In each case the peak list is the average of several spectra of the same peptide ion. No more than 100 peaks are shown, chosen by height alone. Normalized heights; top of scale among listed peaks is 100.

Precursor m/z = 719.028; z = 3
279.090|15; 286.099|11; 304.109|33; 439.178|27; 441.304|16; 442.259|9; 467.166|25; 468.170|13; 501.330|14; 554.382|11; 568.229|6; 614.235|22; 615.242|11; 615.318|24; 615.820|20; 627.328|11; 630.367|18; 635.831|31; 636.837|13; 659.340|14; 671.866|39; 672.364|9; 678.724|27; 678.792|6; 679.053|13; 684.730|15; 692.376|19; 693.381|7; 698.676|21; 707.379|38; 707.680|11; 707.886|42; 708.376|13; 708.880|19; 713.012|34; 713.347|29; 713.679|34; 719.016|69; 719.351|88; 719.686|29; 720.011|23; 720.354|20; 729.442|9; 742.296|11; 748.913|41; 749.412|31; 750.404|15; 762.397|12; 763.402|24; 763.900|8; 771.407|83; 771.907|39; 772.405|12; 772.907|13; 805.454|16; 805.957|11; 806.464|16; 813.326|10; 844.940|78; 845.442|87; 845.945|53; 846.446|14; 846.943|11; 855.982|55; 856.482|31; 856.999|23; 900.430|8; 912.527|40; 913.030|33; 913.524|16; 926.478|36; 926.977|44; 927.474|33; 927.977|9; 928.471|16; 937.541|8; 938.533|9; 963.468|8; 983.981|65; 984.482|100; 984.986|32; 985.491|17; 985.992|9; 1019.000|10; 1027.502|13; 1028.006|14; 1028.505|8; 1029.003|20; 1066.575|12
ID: TSDYFQALYEHAVELIQK
Estimated probability: 99%
Other possibilities: -
PTMs: none | Chemical formula: C99H147N23O31 | Theoretical neutral mass: 2154.0633 Da | Residues whose order the peaks leave open: H11-A12, L15-K18
Ions assigned: 279.09: internal DY, 286.10: b_3-H2O+, 304.11: b_3+, 439.18: a_4+, 467.17: b_4+, 468.17: b_4+ M+1, 501.33: y_4+, 614.24: b_5+, 615.24: b_5+ M+1, 615.32: y_10++, 615.82: y_10++ M+1, 630.37: y_5+, 671.87: y_11++, 672.36: y_11++ M+1, 707.38: y_12++, 707.89: y_12++ M+1, 708.38: y_12++ M+2, 708.88: y_12++ M+3, 713.01: parent-H2O+++, 713.35: parent-H2O+++ M+1, 713.68: parent-H2O+++ M+2, 719.02: parent+++, 719.35: parent+++ M+1, 719.69: parent+++ M+2, 720.01: parent+++ M+3, 729.44: y_6+, 742.30: b_6+, 762.40: y_13-H2O++, 771.41: y_13++, 771.91: y_13++ M+1, 772.41: y_13++ M+2, 772.91: y_13++ M+3, 813.33: b_7+, 844.94: y_14++, 845.44: y_14++ M+1, 845.95: y_14++ M+2, 846.45: y_14++ M+3, 926.48: y_15++, 926.98: y_15++ M+1, 927.47: y_15++ M+2, 927.98: y_15++ M+3, 937.54: y_8+, 938.53: y_8+ M+1, 983.98: y_16++, 984.48: y_16++ M+1, 984.99: y_16++ M+2, 985.49: y_16++ M+3, 1019.00: y_17-NH3++, 1027.50: y_17++, 1028.01: y_17++ M+1, 1028.51: y_17++ M+2, 1066.58: y_9+

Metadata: Source species: Zea mays. Fragmented by CID.